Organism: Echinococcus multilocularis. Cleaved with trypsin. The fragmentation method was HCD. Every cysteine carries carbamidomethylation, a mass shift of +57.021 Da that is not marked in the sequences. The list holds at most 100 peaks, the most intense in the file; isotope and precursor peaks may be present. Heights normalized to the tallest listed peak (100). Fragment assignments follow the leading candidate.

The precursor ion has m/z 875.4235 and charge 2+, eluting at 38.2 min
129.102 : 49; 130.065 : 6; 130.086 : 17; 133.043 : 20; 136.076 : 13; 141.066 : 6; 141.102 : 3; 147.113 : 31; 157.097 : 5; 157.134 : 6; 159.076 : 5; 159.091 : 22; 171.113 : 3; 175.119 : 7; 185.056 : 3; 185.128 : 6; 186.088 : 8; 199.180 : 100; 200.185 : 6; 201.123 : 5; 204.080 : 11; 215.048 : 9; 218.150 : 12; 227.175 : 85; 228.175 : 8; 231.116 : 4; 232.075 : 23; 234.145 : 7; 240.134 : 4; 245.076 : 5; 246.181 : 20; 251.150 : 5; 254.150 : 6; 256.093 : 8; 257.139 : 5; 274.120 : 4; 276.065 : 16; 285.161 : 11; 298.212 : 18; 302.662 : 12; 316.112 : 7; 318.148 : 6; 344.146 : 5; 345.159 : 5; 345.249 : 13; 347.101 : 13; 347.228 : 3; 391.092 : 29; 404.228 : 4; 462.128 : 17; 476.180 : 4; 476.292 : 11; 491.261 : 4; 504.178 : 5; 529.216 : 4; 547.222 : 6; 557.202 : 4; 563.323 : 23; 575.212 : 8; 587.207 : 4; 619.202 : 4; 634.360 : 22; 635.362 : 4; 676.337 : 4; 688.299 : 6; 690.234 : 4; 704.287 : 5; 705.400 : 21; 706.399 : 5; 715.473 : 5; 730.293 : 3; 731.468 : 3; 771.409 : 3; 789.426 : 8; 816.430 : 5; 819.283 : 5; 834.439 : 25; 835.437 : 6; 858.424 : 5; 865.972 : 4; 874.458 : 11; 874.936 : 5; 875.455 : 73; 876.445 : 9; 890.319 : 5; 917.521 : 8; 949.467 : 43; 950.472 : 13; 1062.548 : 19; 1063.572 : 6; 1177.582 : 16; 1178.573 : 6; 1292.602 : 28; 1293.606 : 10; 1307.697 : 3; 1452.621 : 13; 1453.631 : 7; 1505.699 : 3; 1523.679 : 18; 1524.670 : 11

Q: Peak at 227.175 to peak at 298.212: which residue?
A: Spacing 71.037 -> alanine (A), residue mass 71.037.

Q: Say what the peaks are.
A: 199.180 = a2, 227.175 = b2, 129.102 = y1-H2O, 949.467 = y9, 147.113 = y1, 391.092 = int CDD, 1292.602 = y12, 834.439 = y8, 232.075 = int AC, 563.323 = y5, 634.360 = y6, 705.400 = y7, 246.181 = y2, 133.043 = Imm-C(cam), 1062.548 = y10, 1523.679 = y14, 298.212 = b3, 130.086 = y1-NH3, 462.128 = int ACDD, 1177.582 = y11, 276.065 = int CD, 950.472 = y9 13C, 345.249 = y3, 347.101 = int ACD, 1452.621 = y13, 476.292 = y4, 204.080 = int AC-CO, 1524.670 = y14 13C, 1293.606 = y12 13C, 316.112 = int DEA, 1453.631 = y13 13C, 835.437 = y8 13C, 200.185 = a2 13C, 157.134 = int LA-CO, 141.066 = int AS-H2O, 318.148 = int SMV, 185.128 = int LA, 688.299 = b6, 345.159 = int LAC, 245.076 = int DE, 706.399 = y7 13C, 504.178 = int CDDL, 816.430 = y8-H2O, 159.076 = int AS, 344.146 = int DDL, 635.362 = y6 13C, 231.116 = int MV

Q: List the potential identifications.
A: ILACDDLDEAASMVVK
Reliability: 99%

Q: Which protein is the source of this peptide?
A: Succinate--CoA ligase [ADP-forming] subunit beta, mitochondrial (EmuJ_000519200, A0A068XZR5), residues 402 to 417.

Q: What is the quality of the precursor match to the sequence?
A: The mass error is 0.0 ppm, as the calculated m/z is 875.4235.